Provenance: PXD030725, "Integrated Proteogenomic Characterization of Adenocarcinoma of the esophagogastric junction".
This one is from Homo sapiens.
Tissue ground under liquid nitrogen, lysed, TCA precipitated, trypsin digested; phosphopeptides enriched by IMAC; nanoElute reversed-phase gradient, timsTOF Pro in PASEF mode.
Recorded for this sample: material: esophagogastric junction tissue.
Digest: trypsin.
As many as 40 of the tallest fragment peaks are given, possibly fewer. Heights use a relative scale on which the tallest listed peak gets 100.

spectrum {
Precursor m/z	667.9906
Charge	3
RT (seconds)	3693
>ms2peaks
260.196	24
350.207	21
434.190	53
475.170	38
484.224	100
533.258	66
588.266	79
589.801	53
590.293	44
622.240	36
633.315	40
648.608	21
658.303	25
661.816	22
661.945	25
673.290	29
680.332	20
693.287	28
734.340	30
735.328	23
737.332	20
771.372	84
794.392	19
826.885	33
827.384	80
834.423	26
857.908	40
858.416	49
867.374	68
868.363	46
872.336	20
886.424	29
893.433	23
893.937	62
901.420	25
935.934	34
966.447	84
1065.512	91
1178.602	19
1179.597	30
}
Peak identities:
350.207  y3
434.190  b8(2+)
533.258  b10(2+)
589.801  b11(2+)
633.315  b12(2+)
734.340  b14(2+)
826.885  b16(2+)
867.374  b8
935.934  b18(2+)
966.447  b9
1065.512  b10
1178.602  b11
Peptide matches:
1. GHSHFVSDVVISSDGQFAL (high)
Molecular formula: C89H132N24O29; Calculated monoisotopic mass: 2000.9592 Da; Precursor mass error: -4.6 ppm; Share of listed intensity explained: 36%; Bond coverage: 8 of 18; Species: Homo sapiens; Measured neutral mass: 2000.950 Da